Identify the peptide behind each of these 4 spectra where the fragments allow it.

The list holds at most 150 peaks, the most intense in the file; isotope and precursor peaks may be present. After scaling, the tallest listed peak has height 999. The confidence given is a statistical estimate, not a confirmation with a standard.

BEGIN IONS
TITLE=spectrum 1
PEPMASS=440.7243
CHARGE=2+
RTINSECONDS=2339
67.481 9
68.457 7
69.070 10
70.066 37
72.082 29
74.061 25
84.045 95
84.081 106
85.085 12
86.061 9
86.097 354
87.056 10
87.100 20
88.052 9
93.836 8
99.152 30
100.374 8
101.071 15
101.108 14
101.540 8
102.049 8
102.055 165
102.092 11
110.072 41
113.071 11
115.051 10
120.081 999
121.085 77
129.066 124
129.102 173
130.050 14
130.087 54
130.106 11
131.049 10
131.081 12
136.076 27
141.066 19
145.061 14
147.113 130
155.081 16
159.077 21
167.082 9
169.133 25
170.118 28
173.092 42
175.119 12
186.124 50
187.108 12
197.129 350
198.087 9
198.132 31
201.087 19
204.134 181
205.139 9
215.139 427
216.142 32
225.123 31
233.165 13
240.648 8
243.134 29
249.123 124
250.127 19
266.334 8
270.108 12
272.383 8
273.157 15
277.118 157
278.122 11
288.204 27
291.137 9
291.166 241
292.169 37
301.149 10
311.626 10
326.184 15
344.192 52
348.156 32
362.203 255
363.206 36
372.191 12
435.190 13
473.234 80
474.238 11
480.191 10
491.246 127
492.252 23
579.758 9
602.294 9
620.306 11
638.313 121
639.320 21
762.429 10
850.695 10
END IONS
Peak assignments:
- 84.045: Imm-E-18
- 84.081: Imm-K-17
- 85.085: Imm-K-17+i
- 86.097: Imm-L/I
- 87.100: Imm-L/I+i
- 101.108: Imm-K
- 102.055: a1
- 120.081: Imm-F
- 121.085: Imm-F+i
- 129.102: y1-18
- 130.087: y1-17
- 130.106: y1-18+i
- 131.081: int(AS-28)
- 141.066: int(AS-18)
- 145.061: int(SG)
- 147.113: y1
- 159.077: int(AS)
- 173.092: y4-17^2
- 186.124: y2-18
- 187.108: y2-17
- 201.087: int(EA)
- 204.134: y2
- 205.139: y2+i
- 215.139: a2
- 216.142: a2+i
- 225.123: b2-18
- 243.134: b2
- 249.123: int(FE-28)
- 250.127: int(FE-28)+i
- 273.157: y3-18
- 277.118: int(FE)
- 278.122: int(FE)+i
- 291.166: y3
- 292.169: y3+i
- 344.192: y4-18
- 348.156: int(FEA)
- 362.203: y4
- 363.206: y4+i
- 372.191: b3-18
- 435.190: int(FEAS)
- 473.234: y5-18
- 474.238: y5-18+i
- 491.246: y5
- 492.252: y5+i
- 620.306: y6-18
- 638.313: y6
- 639.320: y6+i
Possible peptides:
  EIFEASGK | high
Elemental formula: C39H61N9O14
Mass error: +0.3 ppm
Share of listed intensity explained: 80%
Neutral mass: 879.434 Da
Order not shown by the fragments: E1-I2

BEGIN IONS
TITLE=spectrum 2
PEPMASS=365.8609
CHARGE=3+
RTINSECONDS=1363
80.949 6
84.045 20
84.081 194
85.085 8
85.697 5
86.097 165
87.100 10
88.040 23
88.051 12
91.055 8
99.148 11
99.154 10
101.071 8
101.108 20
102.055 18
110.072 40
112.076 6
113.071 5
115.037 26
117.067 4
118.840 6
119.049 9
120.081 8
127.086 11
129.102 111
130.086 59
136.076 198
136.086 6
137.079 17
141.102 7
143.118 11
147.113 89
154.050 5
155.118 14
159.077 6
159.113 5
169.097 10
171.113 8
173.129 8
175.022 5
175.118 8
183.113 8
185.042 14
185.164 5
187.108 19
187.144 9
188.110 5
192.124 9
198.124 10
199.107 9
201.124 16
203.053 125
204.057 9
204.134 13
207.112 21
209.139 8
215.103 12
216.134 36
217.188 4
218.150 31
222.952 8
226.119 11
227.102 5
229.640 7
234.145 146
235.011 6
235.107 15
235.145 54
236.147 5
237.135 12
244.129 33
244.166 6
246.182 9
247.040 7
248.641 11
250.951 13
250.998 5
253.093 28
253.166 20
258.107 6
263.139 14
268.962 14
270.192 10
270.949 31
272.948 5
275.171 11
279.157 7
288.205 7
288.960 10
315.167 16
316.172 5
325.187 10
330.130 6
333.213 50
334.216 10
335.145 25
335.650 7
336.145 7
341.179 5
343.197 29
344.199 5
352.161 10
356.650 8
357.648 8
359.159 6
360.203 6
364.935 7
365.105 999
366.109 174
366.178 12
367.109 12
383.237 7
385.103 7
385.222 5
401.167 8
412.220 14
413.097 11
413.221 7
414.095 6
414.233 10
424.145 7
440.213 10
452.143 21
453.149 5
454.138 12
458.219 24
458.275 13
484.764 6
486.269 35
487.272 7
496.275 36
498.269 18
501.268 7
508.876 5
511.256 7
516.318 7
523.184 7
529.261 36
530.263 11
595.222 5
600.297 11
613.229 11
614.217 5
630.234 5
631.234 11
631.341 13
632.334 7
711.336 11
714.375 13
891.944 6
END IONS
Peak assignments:
- 84.081: Imm-K-17
- 85.085: Imm-K-17+i
- 88.040: Imm-D
- 101.108: a1
- 129.102: y1-18
- 130.086: y1-17
- 136.076: Imm-Y
- 137.079: Imm-Y+i
- 147.113: y1
- 216.134: a2
- 226.119: b2-18
- 227.102: b2-17
- 234.145: y2
- 244.129: b2
- 248.641: y4^2
- 258.107: int(DAA)
- 325.187: b3-18
- 330.130: int(DVD)
- 333.213: y3
- 334.216: y3+i
- 343.197: b3
- 344.199: b3+i
- 401.167: int(DVDA)
- 440.213: b4-18
- 458.219: b4
- 496.275: y4
- 501.268: a5
- 529.261: b5
- 530.263: b5+i
- 600.297: b6
Possible peptides:
  KDVDAAYVSK | high
Elemental formula: C48H78N12O17
Mass error: +0.1 ppm
Share of listed intensity explained: 31%
Neutral mass: 1094.561 Da
Order not shown by the fragments: K1-D2

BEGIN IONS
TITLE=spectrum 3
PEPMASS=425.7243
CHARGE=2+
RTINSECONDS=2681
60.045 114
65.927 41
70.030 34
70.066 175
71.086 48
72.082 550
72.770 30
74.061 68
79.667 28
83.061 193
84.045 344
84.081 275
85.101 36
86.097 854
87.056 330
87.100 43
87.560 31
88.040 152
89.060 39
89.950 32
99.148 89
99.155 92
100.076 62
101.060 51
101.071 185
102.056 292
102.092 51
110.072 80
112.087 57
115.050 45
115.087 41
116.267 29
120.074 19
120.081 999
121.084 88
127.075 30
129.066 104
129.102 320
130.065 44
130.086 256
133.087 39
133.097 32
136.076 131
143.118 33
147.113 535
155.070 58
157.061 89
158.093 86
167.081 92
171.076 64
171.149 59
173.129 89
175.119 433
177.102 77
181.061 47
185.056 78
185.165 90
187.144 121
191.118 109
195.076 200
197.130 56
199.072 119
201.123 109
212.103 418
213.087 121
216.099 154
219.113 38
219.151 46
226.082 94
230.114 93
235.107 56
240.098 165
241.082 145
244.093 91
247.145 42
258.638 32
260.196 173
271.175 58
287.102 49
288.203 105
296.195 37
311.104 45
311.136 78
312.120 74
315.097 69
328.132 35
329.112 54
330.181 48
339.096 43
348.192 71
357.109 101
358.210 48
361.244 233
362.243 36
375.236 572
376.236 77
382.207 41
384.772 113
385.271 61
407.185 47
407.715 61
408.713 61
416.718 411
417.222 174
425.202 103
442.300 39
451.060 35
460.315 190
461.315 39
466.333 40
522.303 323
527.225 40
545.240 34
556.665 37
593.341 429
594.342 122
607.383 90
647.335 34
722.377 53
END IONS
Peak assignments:
- 60.045: Imm-S
- 84.045: Imm-E-18
- 86.097: Imm-L/I
- 87.100: Imm-L/I+i
- 101.071: a1
- 102.056: Imm-E
- 112.087: Imm-R-17
- 120.081: Imm-F
- 121.084: Imm-F+i
- 158.093: y1-17
- 175.119: y1
- 230.114: a2
- 240.098: b2-18
- 241.082: b2-17
- 271.175: y2-17
- 288.203: y2
- 311.136: b3-18
- 312.120: b3-17
- 330.181: int(FSI-18)
- 348.192: int(FSI)
- 358.210: y3-17
- 375.236: y3
- 376.236: y3+i
- 416.718: precursor-18^2
- 417.222: precursor-18^2+i
- 522.303: y4
- 545.240: b5-18
- 593.341: y5
- 594.342: y5+i
- 722.377: y6
Possible peptides:
  QEAFSIR | high
Elemental formula: C37H59N11O12
Mass error: -0.5 ppm
Share of listed intensity explained: 43%
Neutral mass: 849.434 Da
Order not shown by the fragments: none

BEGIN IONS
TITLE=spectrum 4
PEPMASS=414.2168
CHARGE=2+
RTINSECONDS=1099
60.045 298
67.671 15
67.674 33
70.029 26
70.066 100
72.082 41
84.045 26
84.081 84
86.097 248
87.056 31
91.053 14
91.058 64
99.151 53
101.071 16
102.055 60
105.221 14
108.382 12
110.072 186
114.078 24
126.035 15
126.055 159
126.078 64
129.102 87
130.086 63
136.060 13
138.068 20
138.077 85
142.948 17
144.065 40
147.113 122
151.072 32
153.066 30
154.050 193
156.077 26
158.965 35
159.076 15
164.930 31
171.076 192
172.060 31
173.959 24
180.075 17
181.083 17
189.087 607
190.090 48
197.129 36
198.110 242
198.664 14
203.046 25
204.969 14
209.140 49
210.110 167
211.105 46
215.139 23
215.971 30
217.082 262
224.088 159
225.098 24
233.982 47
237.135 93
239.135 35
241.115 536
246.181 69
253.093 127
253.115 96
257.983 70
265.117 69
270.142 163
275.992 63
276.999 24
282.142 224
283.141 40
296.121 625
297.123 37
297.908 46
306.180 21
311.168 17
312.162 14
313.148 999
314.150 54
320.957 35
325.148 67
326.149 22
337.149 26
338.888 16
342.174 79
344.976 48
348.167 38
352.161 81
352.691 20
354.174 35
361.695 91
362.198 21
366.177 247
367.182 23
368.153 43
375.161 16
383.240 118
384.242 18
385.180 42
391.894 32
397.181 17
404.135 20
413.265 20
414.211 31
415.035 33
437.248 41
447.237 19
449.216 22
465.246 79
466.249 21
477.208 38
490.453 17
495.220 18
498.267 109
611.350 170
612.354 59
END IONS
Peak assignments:
- 60.045: a1
- 72.082: Imm-V
- 84.045: Imm-E-18
- 84.081: Imm-K-17
- 86.097: Imm-L/I
- 102.055: Imm-E
- 110.072: Imm-H
- 129.102: y1-18
- 130.086: y1-17
- 147.113: y1
- 189.087: a2
- 190.090: a2+i
- 217.082: b2
- 246.181: y2
- 306.180: y5^2
- 352.161: int(DHV)
- 361.695: y6-18^2
- 362.198: y6-18^2+i
- 366.177: int(IDH)
- 367.182: int(IDH)+i
- 383.240: y3
- 384.242: y3+i
- 465.246: int(IDHV)
- 466.249: int(IDHV)+i
- 495.220: int(EIDH)
- 498.267: y4
- 611.350: y5
- 612.354: y5+i
Possible peptides:
  SEIDHVK | medium
Neutral mass: 826.419 Da

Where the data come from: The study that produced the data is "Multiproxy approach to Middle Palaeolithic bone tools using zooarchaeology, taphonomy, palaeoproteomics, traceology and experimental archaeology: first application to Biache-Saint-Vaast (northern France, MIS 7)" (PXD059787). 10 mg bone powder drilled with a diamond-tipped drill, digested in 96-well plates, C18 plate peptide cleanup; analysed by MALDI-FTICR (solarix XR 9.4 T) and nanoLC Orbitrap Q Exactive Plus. Digested with trypsin. MS2 fragmentation method: HCD.